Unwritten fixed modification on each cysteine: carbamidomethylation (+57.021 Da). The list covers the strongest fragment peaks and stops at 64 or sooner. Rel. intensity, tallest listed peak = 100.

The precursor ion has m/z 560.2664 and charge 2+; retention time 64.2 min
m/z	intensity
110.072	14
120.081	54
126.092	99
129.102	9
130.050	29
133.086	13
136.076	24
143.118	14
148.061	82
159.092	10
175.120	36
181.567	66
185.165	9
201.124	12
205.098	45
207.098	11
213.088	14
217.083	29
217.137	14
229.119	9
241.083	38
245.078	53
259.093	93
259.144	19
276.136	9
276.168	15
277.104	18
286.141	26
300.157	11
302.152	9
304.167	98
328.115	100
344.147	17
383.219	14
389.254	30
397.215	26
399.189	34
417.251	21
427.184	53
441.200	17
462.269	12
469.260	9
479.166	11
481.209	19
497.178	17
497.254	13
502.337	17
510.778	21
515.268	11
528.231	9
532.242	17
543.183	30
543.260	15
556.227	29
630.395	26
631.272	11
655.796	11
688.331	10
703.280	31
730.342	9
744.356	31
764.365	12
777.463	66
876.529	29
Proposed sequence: FGVLPDDVEE
Est. probability: 99%
Elemental formula: C50H74N10O19; Cleavages seen: 6 of 9; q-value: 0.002; Source protein: Shuttling pre-60S factor ECM1 (ECM1, P39715); Protein's organism: Saccharomyces cerevisiae
Peak identities:
110.072	14	n/a
120.081	54	Imm-F
126.092	99	n/a
129.102	9	n/a
130.050	29	y1-H2O
133.086	13	n/a
136.076	24	n/a
143.118	14	n/a
148.061	82	y1
159.092	10	n/a
175.120	36	n/a
181.567	66	n/a
185.165	9	n/a
201.124	12	n/a
205.098	45	b2
207.098	11	n/a
213.088	14	n/a
217.083	29	n/a
217.137	14	n/a
229.119	9	n/a
241.083	38	n/a
245.078	53	n/a
259.093	93	y2-H2O
259.144	19	n/a
276.136	9	n/a
276.168	15	a3
277.104	18	y2
286.141	26	n/a
300.157	11	n/a
302.152	9	n/a
304.167	98	b3
328.115	100	internal-PDD
344.147	17	n/a
383.219	14	n/a
389.254	30	n/a
397.215	26	n/a
399.189	34	n/a
417.251	21	b4
427.184	53	internal-PDDV
441.200	17	internal-LPDD
462.269	12	n/a
469.260	9	n/a
479.166	11	n/a
481.209	19	n/a
497.178	17	n/a
497.254	13	n/a
502.337	17	n/a
510.778	21	n/a
515.268	11	n/a
528.231	9	n/a
532.242	17	n/a
543.183	30	n/a
543.260	15	n/a
556.227	29	internal-PDDVE
630.395	26	n/a
631.272	11	n/a
655.796	11	n/a
688.331	10	n/a
703.280	31	y6
730.342	9	n/a
744.356	31	b7
764.365	12	n/a
777.463	66	n/a
876.529	29	n/a
Likely co-fragmented peptide: DEVFQLITR, 2+, precursor 560.81. Ions: 175.120 y1, 245.078 b2, 344.147 b3, 389.254 y3, 502.337 y4, 630.395 y5, 777.463 y6, 876.529 y7

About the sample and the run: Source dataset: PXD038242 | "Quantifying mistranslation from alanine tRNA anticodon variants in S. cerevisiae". Sample from Saccharomyces cerevisiae. Bead-beating lysis, reduction/alkylation, LysC digestion (or Sulfo-NHS acetylation plus trypsin for Lys variants), C18 stage-tip desalting; C18 nanoLC 95-min gradient, Orbitrap Eclipse data-dependent HCD MS/MS. Recorded for this sample: material: cells; medium: medium lacking leucine and uracil. The digestion used trypsin. MS instrument: Orbitrap Eclipse | fragmentation: HCD.